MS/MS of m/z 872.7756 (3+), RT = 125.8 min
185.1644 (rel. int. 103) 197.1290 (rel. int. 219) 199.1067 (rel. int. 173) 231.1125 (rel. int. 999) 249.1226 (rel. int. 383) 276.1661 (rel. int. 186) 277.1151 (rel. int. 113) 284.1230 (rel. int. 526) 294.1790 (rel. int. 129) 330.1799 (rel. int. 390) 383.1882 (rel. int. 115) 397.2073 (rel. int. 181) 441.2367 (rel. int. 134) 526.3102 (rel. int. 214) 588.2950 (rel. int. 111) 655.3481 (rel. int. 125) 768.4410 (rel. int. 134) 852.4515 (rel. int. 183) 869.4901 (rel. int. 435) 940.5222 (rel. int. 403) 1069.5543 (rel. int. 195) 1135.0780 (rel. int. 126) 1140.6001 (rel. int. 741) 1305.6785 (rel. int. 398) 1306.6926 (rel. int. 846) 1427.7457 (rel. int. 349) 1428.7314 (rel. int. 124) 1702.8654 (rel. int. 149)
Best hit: FTVPVGEDASSVTSVAEATIEHLTR - 0.90
Modified residues: none
Monoisotopic mass: 2615.3079 Da
Error: -1.1 ppm
Explained intensity: 62%
Cleavages seen: 11 of 24
Neutral mass: 2615.305 Da
Stretches of unproven order: F1-T2, P4-V12, T13-V15, H22-L23, T24-R25
Annotation: b2-H2O 231.1125, y10 1140.6001, y7 869.4901, y8 940.5222, b3-H2O 330.1799, b2 249.1226, y13 1427.7457, VP internal 197.1290, y4 526.3102, y9 1069.5543, y2 276.1661, y7-NH3 852.4515, y6 768.4410, y22++ 1135.0780, y5 655.3481

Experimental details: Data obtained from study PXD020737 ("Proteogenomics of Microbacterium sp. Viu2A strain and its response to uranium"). In terms of species, the sample is from Microbacterium sp. The protein sample was treated with trypsin for digestion. The data come from Q Exactive HF.